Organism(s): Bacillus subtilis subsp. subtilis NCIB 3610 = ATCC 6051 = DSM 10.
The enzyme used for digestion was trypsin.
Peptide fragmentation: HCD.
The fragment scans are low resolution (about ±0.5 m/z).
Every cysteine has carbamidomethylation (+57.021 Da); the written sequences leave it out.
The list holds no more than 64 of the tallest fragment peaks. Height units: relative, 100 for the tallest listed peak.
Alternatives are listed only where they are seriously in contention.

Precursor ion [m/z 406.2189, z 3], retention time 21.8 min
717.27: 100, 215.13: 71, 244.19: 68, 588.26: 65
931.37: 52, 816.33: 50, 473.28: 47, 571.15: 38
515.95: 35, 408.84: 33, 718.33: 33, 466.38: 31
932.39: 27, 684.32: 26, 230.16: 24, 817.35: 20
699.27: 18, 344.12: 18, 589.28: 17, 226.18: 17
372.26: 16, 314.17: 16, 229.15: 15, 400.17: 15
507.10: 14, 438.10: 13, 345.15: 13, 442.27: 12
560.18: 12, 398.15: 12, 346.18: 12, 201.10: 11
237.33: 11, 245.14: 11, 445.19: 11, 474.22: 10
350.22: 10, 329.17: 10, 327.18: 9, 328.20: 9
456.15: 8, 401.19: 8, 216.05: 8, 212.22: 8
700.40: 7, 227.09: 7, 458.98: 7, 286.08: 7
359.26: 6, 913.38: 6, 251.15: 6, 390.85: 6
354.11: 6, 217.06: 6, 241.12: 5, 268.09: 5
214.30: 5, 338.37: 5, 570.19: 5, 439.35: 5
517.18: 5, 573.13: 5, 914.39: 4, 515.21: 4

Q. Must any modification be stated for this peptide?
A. None.

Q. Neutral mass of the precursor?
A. Result 1215.635 Da; calc: (m/z − 1.00728) × 3.

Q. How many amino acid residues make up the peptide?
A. It has 11 residues.

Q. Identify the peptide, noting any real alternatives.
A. SVVDVEDTKPK [99%]

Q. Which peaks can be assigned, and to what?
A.
y6+	717.27
y2+	244.19
y5+	588.26
y8+	931.37
y7+	816.33
y4+	473.28
y9++	515.95
y7++	408.84
y6+ isotope	718.33
y8++	466.38
y8+ isotope	932.39
y7+ isotope	817.35
y6-H2O+	699.27
y5+ isotope	589.28
y2-H2O+	226.18
y3+	372.26
y4++	237.33
y4+ isotope	474.22
y6-H2O++	350.22
y4-NH3+	456.15
y6-H2O+ isotope	700.40
b3+	286.08
y6++	359.26
y8-H2O+	913.38
y3-H2O+	354.11
b3-H2O+	268.09

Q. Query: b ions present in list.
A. b3.